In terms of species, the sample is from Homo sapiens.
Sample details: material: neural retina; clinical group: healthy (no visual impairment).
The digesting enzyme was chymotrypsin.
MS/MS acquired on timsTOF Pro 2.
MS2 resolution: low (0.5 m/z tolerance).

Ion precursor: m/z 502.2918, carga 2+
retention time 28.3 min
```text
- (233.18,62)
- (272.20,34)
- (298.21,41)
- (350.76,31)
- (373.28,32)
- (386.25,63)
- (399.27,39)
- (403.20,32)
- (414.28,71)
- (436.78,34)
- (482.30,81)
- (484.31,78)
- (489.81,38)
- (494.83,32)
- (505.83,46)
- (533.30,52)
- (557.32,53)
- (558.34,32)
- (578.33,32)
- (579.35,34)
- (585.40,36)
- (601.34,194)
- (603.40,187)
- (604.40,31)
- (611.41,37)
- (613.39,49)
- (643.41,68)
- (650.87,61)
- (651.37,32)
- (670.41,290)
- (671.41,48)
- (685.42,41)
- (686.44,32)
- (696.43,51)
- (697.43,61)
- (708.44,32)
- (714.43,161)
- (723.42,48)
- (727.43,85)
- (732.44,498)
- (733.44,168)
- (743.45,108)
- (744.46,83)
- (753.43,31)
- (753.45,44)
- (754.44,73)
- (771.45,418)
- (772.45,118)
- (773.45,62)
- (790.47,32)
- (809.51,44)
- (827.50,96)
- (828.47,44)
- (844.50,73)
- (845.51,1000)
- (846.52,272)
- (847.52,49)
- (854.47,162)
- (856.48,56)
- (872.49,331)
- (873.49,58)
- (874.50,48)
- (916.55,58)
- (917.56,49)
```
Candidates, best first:
1) SALERLTTL	0.99
Modified residues: none | Molecular formula: C43H78N12O15 | Mass error: -1.9 ppm | Matched intensity: 68% | Backbone bonds with an ion: 8 of 8 | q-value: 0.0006 | Taxon: Homo sapiens | Measured neutral mass: 1002.569 Da
Interpreted peaks: 845.51 [y7], 732.44 [y6], 771.45 [b7], 872.49 [b8], 670.41 [b6], 846.52 [y7+i], 603.40 [y5], 733.44 [y6+i], 854.47 [b8-H2O], 714.43 [y6-H2O], 772.45 [b7+i], 743.45 [a7], 827.50 [y7-H2O], 754.44 [b7-NH3], 844.50 [a8], 233.18 [y2], 916.55 [y8], 873.49 [b8+i], 557.32 [b5], 671.41 [b6+i], 753.45 [b7-H2O], 585.40 [y5-H2O], 272.20 [b3], 604.40 [y5+i]